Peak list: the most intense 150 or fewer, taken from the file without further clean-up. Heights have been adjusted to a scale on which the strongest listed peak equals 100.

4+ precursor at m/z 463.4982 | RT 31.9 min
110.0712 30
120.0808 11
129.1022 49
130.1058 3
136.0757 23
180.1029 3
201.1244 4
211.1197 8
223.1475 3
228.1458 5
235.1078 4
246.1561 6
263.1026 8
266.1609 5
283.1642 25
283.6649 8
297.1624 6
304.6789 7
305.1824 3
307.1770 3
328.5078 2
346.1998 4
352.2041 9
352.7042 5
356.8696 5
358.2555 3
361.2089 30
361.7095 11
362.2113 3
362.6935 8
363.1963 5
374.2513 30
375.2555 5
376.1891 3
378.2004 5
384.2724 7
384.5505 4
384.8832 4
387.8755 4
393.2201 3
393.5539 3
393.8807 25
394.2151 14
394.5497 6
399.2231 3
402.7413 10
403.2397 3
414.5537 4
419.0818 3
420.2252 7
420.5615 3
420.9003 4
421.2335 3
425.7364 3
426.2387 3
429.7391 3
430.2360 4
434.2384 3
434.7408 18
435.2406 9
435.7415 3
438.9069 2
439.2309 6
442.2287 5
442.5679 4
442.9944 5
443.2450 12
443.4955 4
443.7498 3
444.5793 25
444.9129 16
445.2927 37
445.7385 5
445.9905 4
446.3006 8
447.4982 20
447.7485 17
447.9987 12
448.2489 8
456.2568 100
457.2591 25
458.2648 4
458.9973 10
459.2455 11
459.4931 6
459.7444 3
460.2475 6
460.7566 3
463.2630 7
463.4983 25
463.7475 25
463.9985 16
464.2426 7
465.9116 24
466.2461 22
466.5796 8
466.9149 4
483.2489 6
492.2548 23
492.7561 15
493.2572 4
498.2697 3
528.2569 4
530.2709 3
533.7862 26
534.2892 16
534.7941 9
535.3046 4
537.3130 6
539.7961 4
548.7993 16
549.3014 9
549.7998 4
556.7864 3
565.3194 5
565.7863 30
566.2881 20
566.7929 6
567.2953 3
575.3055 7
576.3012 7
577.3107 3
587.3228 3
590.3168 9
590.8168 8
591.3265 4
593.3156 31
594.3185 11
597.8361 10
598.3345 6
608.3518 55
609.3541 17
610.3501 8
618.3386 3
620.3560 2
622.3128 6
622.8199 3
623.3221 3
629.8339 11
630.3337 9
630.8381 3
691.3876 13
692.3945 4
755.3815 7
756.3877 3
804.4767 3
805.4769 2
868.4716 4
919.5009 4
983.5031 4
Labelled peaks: b4 (456.2568), y5 (608.3518), y4 (445.2927), b5 (593.3156), immonium H (110.0712), y3 (374.2513), y9++ (565.7863), b6++ (361.2089), y9-CH4SO++ (533.7862), parent++++ isotope (463.7475), b4 isotope (457.2591), parent++++ (463.4983), y11+++ (465.9116), b8++ (492.2548), immonium Y (136.0757), y11+++ isotope (466.2461), parent-CH4SO++++ (447.4982), y9++ isotope (566.2881), b7++ (434.7408), parent-CH4SO++++ isotope (447.7485), y5 isotope (609.3541), b9++ (548.7993), parent++++ 2nd isotope (463.9985), y9-CH4SO++ isotope (534.2892), b8++ isotope (492.7561), y6-CH4SO (691.3876), parent-CH4SO++++ 2nd isotope (447.9987), y10++ (629.8339), immonium F (120.0808), parent-NH3++++ (459.2455), b5 isotope (594.3185), b6++ isotope (361.7095), parent-H2O++++ (458.9973), y10-CH4SO++ (597.8361), b9++ isotope (549.3014), y9-CH4SO++ 2nd isotope (534.7941), b7++ isotope (435.2406), y10++ isotope (630.3337), b6-H2O++ (352.2041), y11+++ 2nd isotope (466.5796), b2-NH3 (211.1197), FD internal (263.1026), y4 isotope (446.3006), parent-CH4SO++++ 3rd isotope (448.2489), y6 (755.3815), y5++ (304.6789), b5-H2O (575.3055), y10+++ (420.2252), parent-NH3++++ isotope (459.4931), b5++ (297.1624), b8-H2O++ (483.2489), y2 (246.1561), y10-CH4SO++ isotope (598.3345), b10++ (622.3128), y9++ 2nd isotope (566.7929), b4-NH3 (439.2309), b6-H2O++ isotope (352.7042), y3 isotope (375.2555), y6++ (378.2004), a5 (565.3194), HK internal (266.1609), b2 (228.1458), y14++++ (445.7385), y10+++ 2nd isotope (420.9003), y14++++ isotope (445.9905), b7 (868.4716), b9++ 2nd isotope (549.7998), b9-H2O++ (539.7961), DHKF internal (528.2569), y11+++ 3rd isotope (466.9149), YA internal (235.1078), b4 2nd isotope (458.2648), b8++ 2nd isotope (493.2572), y6-CH4SO isotope (692.3945), b8 (983.5031), y8-CH4SO (919.5009), y6-CH4SO++ (346.1998), y10++ 2nd isotope (630.8381), y10+++ 3rd isotope (421.2335), y9-H2O++ (556.7864), b10++ isotope (622.8199), y7-CH4SO (804.4767), y10+++ isotope (420.5615), y9++ 3rd isotope (567.2953), FDL internal (376.1891), y5++ isotope (305.1824), b7++ 2nd isotope (435.7415), b10++ 2nd isotope (623.3221), y6 isotope (756.3877), b6++ 2nd isotope (362.2113), b7-H2O++ isotope (426.2387), b7-H2O++ (425.7364), parent-NH3++++ 2nd isotope (459.7444), y4++ (223.1475), b8+++ (328.5078), y7-CH4SO isotope (805.4769)
Sequences that fit: {"ARLDHKFDLM(ox)YAKRA": 0.99}
Formula: C82H131N25O22S
Mass error: +0.8 ppm
Matched intensity: 74%
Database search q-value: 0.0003
Observed mass: 1849.964 Da
Order not shown by the fragments: L3-D4, R14-A15

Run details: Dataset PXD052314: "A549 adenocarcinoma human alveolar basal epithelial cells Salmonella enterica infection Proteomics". The study covers Escherichia coli and Homo sapiens. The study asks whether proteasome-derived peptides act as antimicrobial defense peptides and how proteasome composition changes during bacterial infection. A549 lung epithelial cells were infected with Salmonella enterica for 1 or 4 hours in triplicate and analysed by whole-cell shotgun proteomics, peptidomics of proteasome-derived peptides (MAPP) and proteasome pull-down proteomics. Recorded for this sample: strain: A549; material: cells. Was there a digestion step? No, the peptides were measured without protease treatment. Fragmentation: HCD; instrument: Orbitrap Exploris 480.